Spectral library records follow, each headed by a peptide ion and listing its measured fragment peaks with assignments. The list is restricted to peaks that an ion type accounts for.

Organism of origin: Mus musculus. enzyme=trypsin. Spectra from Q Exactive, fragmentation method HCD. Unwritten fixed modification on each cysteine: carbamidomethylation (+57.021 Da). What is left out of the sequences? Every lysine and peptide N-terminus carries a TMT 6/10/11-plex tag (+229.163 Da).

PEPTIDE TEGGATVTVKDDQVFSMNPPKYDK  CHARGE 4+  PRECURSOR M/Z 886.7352
Mz 230.171 Int 100 <tag ion>
Mz 603.369 Int 84 <y6++>
Mz 376.276 Int 59 <y1+>
Mz 816.947 Int 48 <b12++>
Mz 880.975 Int 28 <b13++>
Mz 930.511 Int 22 <b14++>
Mz 1205.728 Int 20 <y6+>
Mz 460.262 Int 18 <b2+>
Mz 830.462 Int 15 <int PPKYD>
Mz 759.433 Int 15 <b11++>
Mz 1108.683 Int 12 <y5+>
Mz 746.388 Int 12 <b6+>
Mz 331.218 Int 11 <b1+>
Mz 654.369 Int 10 <y3+>
Mz 120.081 Int 9 <F immonium>
Mz 645.340 Int 9 <b5+>
Mz 845.459 Int 9 <b7+>
Mz 491.304 Int 8 <y2+>
Mz 555.343 Int 7 <y5++ iso1>
Mz 946.501 Int 7 <b8+>
Mz 660.390 Int 7 <y7++>
Mz 1170.097 Int 7 <b18++>
Mz 1004.040 Int 7 <b15++>
Mz 554.841 Int 7 <y5++>
Mz 574.305 Int 7 <b4+>
Mz 701.919 Int 7 <b10++>
Mz 594.360 Int 6 <y6-H2O++>
Mz 1038.554 Int 6 <b16-H2O++>
Estimated probability: 99%

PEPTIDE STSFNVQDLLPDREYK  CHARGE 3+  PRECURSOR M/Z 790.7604
Mz 230.170 Int 100 <tag ion>
Mz 376.276 Int 43 <y1+>
Mz 631.870 Int 41 <y8++>
Mz 412.745 Int 31 <y4++>
Mz 766.393 Int 22 <b5+>
Mz 1108.551 Int 21 <b8+>
Mz 120.081 Int 19 <F immonium>
Mz 539.339 Int 13 <y2+>
Mz 505.283 Int 13 <b3+>
Mz 1036.564 Int 12 <y6+>
Mz 865.464 Int 12 <b6+>
Mz 652.350 Int 10 <b4+>
Mz 317.203 Int 10 <b1+>
Mz 518.785 Int 9 <y6++>
Mz 1019.539 Int 8 <y6-NH3+>
Mz 101.071 Int 8 <Q immonium>
Estimated probability: 99%

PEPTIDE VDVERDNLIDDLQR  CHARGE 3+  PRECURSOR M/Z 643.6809
Mz 416.262 Int 100 <y3+>
Mz 175.119 Int 87 <y1+>
Mz 444.266 Int 63 <b2+>
Mz 757.389 Int 55 <b11++>
Mz 531.289 Int 52 <y4+>
Mz 230.171 Int 41 <tag ion>
Mz 699.875 Int 33 <b10++>
Mz 646.316 Int 23 <y5+>
Mz 472.256 Int 22 <b6++>
Mz 672.378 Int 22 <b4+>
Mz 543.335 Int 22 <b3+>
Mz 329.239 Int 18 <b1+>
Mz 743.387 Int 17 <y12++>
Mz 286.152 Int 16 <y2-NH3+>
Mz 585.821 Int 15 <b8++>
Mz 158.093 Int 15 <y1-NH3+>
Mz 529.279 Int 14 <b7++>
Mz 112.087 Int 11 <R-NH3 immonium>
Mz 301.244 Int 11 <a1+>
Mz 986.529 Int 9 <y8+>
Mz 1040.521 Int 9 <b7-NH3+>
Mz 414.743 Int 9 <b5++>
Mz 926.478 Int 8 <b6-NH3+>
Mz 303.178 Int 8 <y2+>
Mz 242.150 Int 8 <int LQ>
Mz 101.072 Int 7 <Q immonium>
Mz 872.484 Int 7 <y7+>
Mz 344.145 Int 7 <int DVE>
Estimated probability: 99%